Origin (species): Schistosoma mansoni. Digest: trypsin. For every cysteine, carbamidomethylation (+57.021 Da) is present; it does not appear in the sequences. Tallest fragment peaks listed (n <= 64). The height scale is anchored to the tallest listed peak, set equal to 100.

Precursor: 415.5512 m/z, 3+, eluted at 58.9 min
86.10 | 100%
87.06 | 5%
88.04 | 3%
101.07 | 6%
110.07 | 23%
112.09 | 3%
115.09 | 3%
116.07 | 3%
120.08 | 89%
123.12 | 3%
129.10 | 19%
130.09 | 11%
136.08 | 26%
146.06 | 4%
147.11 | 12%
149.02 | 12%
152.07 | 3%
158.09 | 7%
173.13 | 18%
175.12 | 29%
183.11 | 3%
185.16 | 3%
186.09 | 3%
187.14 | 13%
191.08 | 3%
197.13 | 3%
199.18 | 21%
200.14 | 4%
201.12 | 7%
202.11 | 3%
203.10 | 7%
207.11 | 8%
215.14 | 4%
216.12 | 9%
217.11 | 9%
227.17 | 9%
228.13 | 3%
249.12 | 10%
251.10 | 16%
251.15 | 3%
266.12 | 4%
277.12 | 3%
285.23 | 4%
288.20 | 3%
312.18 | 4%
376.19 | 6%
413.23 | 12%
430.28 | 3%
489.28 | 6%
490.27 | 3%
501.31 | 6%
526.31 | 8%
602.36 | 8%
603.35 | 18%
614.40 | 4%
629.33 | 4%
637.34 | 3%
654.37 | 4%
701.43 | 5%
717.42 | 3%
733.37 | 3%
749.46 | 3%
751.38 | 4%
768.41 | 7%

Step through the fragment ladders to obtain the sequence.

The precursor's neutral mass is 1243.632 Da, given m/z 415.5512 and charge 3+.

y ladder from the C-terminus, baseline water + proton = 19.018:
y1 175.12: +156.10 = R
y2 312.18: +137.06 = H
y3 413.23: +101.05 = T
y4 526.31: +113.08 = L/I
y5 654.37: +128.06 = Q
y6 768.41: +114.04 = N
The last y ion falls 476.23 short of MH+, which corresponds to residues left unassigned

Partial sequence: {476.23}NQLTHR. L = Leu or Ile.

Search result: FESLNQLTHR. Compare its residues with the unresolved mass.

- FESL: calculated 476.227, observed 476.23
Its calculated mass is 1243.631 Da, and the precursor gives 1243.632.

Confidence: 99%
Ion assignments: y1 = 175.12 | y2 = 312.18 | y3 = 413.23 | y3++ = 207.11 | y4 = 526.31 | y5 = 654.37 | y6 = 768.41 | b2 = 277.12 | y1-NH3 = 158.09 | y5-NH3 = 637.34 | y6-NH3 = 751.38 | y6-NH3++ = 376.19 | a2 = 249.12 | internal SL-CO = 173.13 | internal SL-H2O = 183.11 | internal LT-CO = 187.14 | internal LT-H2O = 197.13 | internal LN-CO = 200.14 | internal SL = 201.12 | internal LT = 215.14 | internal LN = 228.13 | imm L/I = 86.10 | imm N = 87.06 | imm Q = 101.07 | imm H = 110.07 | imm R-NH3 = 112.09 | imm F = 120.08